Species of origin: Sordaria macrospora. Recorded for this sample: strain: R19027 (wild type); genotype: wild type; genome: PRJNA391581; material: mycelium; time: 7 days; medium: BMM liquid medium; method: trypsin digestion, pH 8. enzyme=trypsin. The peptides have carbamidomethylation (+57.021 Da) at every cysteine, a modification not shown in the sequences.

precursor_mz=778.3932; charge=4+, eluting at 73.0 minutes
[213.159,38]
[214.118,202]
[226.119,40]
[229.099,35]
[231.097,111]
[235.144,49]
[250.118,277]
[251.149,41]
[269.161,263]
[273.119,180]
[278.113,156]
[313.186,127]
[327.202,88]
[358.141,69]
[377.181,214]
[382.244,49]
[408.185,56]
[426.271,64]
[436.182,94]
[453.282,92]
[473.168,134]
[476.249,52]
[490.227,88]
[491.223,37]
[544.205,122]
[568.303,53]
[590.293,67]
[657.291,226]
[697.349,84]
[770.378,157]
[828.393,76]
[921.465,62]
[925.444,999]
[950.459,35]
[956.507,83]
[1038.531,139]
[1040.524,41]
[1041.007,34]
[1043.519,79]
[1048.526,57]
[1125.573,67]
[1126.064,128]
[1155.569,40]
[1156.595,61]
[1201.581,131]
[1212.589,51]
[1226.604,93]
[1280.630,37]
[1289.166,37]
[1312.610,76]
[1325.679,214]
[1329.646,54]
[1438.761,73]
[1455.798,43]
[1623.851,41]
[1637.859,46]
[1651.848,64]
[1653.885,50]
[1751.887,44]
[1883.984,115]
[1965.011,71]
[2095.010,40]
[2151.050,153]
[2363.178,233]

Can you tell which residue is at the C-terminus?
Histidine, i.e. H.

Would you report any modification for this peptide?
No, there is none to report.

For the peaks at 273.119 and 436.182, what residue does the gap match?
The step is 163.063; tyrosine (Y) has residue mass 163.063 and matches it.

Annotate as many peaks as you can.
925.444 is y(8)+ | 250.118 is int. NY-CO | 269.161 is y(2)+ | 2363.178 is y(20)+ | 657.291 is int. PMEDAI | 377.181 is int. NYV | 214.118 is int. VN | 273.119 is b(3)+ | 278.113 is int. NY | 2151.050 is y(18)+ | 1038.531 is y(9)+ | 473.168 is int. PMED | 1201.581 is y(10)+ | 313.186 is int. VNV | 544.205 is int. PMEDA | 436.182 is b(4)+ | 453.282 is y(4)+ | 327.202 is int. NVI | 697.349 is y(6)+ | 828.393 is y(7)+ | 1312.610 is y(11)-NH3+ | 1965.011 is y(16)+ | 358.141 is int. PME | 1125.573 is y(19)++ | 426.271 is int. VNVI | 408.185 is a(4)+ | 1329.646 is y(11)+ | 568.303 is y(5)+ | 476.249 is int. YVNV | 382.244 is y(3)+ | 251.149 is y(2)-H2O+ | 1040.524 is y(17)++ | 213.159 is int. VI | 491.223 is int. NYVN | 229.099 is int. PM

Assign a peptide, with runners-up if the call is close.
SANYVNVIVADKQEHLQYLPMEDAIIH
Probability: 99%
Lower-ranked matches: -